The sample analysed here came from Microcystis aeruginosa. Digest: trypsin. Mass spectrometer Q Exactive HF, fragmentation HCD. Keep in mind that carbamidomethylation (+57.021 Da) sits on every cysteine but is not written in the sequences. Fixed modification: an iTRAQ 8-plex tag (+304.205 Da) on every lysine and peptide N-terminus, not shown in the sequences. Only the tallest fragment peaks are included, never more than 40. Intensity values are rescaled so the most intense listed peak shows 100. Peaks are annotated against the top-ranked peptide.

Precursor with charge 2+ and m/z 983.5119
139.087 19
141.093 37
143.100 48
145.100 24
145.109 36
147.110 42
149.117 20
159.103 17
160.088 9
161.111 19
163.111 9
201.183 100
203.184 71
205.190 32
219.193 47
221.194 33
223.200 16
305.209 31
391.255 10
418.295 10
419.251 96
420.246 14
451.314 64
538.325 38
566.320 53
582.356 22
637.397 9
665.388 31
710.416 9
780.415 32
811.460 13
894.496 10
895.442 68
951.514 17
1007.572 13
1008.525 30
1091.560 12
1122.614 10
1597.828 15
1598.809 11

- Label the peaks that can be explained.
  305.209 = tag ion, 391.255 = a1, 419.251 = b1, 451.314 = y1, 538.325 = a2, 566.320 = b2, 582.356 = y2, 637.397 = a3, 665.388 = b3, 710.416 = y3, 780.415 = b4, 811.460 = y4, 894.496 = y5-CH4SO, 895.442 = b5, 951.514 = precursor-CH4SO^2, 1008.525 = b6, 1091.560 = b7-CH4SO, 1122.614 = y7-CH4SO

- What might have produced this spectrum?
  NFVDDLM[Oxidation]TQMK - very high

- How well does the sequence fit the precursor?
  Calculated m/z: 983.5153; error: -3.5 ppm.

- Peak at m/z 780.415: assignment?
  m/z 780.415: b4, the first 4 residues (NFVD), charge 1+.

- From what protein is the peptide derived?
  Phasin family protein (MAE_54370, B0JGJ3), residues 45 to 55.